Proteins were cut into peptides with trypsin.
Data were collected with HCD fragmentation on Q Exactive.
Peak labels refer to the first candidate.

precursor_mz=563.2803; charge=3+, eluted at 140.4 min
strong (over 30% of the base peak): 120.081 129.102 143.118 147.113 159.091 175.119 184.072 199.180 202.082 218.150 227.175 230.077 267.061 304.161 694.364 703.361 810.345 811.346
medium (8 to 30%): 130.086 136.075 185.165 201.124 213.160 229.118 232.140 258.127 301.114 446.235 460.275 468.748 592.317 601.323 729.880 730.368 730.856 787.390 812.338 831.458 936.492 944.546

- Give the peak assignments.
  129.102  y1-H2O
130.086  y1-NH3
147.113  y1
159.091  imm. W
201.124  y2-NH3
202.082  a2
218.150  y2
230.077  b2
301.114  b3
460.275  y4
592.317  y10-H2O²⁺
601.323  y10²⁺
694.364  y11²⁺
703.361  y6
729.880  y12²⁺
787.390  y13²⁺
831.458  y7
944.546  y8

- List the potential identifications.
  NDAWEQLKNELEAK, probability 99%

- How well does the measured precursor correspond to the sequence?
  Calculation gives m/z 563.2810, hence an error of -1.3 ppm.

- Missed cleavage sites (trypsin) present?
  Missed sites: 1, after K8.